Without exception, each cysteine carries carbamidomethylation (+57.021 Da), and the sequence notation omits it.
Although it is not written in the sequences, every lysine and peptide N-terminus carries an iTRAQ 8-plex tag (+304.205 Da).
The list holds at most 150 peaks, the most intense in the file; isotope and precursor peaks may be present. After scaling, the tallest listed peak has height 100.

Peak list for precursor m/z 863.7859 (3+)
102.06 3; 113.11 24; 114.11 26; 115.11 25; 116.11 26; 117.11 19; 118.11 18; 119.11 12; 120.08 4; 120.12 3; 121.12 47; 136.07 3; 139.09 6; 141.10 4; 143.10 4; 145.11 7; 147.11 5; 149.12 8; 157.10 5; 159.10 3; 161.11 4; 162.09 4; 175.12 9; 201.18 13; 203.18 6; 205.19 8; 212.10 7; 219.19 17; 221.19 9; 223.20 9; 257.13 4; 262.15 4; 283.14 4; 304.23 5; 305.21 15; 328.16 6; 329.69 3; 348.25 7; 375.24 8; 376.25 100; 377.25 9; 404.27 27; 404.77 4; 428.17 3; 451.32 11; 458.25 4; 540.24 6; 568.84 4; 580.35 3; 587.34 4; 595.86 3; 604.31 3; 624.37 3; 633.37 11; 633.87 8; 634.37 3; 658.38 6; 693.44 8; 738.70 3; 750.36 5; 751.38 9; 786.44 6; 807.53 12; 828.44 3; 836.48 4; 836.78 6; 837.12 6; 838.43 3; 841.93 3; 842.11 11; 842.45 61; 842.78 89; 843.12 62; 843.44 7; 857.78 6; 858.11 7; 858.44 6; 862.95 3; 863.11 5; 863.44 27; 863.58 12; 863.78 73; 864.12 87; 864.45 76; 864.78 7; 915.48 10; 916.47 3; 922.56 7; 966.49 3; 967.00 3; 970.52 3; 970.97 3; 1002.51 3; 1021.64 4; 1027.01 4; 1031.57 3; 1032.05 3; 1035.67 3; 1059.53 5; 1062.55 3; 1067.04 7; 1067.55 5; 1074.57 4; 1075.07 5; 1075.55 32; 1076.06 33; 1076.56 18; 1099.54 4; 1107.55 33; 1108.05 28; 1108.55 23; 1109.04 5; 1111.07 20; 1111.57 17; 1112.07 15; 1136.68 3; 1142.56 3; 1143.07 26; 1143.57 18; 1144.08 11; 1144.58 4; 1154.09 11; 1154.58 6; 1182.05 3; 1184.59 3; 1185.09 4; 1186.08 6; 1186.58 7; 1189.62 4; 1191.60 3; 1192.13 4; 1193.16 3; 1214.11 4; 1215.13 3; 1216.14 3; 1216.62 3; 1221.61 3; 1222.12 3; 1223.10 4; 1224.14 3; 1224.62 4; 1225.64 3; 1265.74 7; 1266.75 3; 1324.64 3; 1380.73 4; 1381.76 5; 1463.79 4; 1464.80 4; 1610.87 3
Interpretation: APNAQEFM(+15.99)DETIDKLSR (confident, 99%)
Modifications: oxidation on M8
Monoisotopic mass: 2588.3366 Da
Error: -0.3 ppm
Explained intensity: 66%
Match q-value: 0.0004
From protein: asparagine synthase (glutamine-hydrolyzing) (PTTT1_LOCUS26510, A0A8J9X5K3)
Position in protein: 148-164
Neutral mass: 2588.336 Da
Matched peaks:
* 102.06 = imm E
* 113.11 = reporter
* 114.11 = reporter
* 115.11 = reporter
* 116.11 = reporter
* 117.11 = reporter
* 118.11 = reporter
* 119.11 = reporter
* 120.12 = reporter
* 121.12 = reporter
* 175.12 = y(1)
* 262.15 = y(2)
* 283.14 = int PNA
* 348.25 = a(1)
* 375.24 = y(3)
* 376.25 = b(1)
* 377.25 = b(1) isotope
* 404.27 = y(4) 2+
* 404.77 = y(4) 2+ isotope
* 540.24 = int PNAQE
* 568.84 = y(7) 2+
* 587.34 = b(3)
* 624.37 = y(8)-H2O 2+
* 633.37 = y(8) 2+
* 633.87 = y(8) 2+ isotope
* 634.37 = y(8) 2+ 2nd isotope
* 658.38 = b(4)
* 786.44 = b(5)
* 807.53 = y(4)
* 842.45 = precursor-CH4SO 3+
* 842.78 = precursor-CH4SO 3+ isotope
* 843.12 = precursor-CH4SO 3+ 2nd isotope
* 857.78 = precursor-H2O 3+
* 858.11 = precursor-H2O 3+ isotope
* 863.78 = precursor 3+
* 864.12 = precursor 3+ isotope
* 864.45 = precursor 3+ 2nd isotope
* 864.78 = precursor 3+ 3rd isotope
* 915.48 = b(6)
* 922.56 = y(5)
* 966.49 = y(13) 2+
* 967.00 = y(13) 2+ isotope
* 1062.55 = b(7)
* 1075.55 = y(16)-CH4SO 2+
* 1076.06 = y(16)-CH4SO 2+ isotope
* 1076.56 = y(16)-CH4SO 2+ 2nd isotope
* 1099.54 = b(14)-NH3 2+
* 1107.55 = y(16) 2+
* 1108.05 = y(16) 2+ isotope
* 1108.55 = y(16) 2+ 2nd isotope
* 1136.68 = y(7)
* 1265.74 = y(8)
* 1266.75 = y(8) isotope
* 1380.73 = y(9)
* 1610.87 = y(11)-CH4SO

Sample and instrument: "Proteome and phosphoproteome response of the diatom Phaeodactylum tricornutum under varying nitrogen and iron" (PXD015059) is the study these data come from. The sample is from Phaeodactylum tricornutum. The peptides result from digestion with trypsin. The measurements were made on LTQ Orbitrap Velos.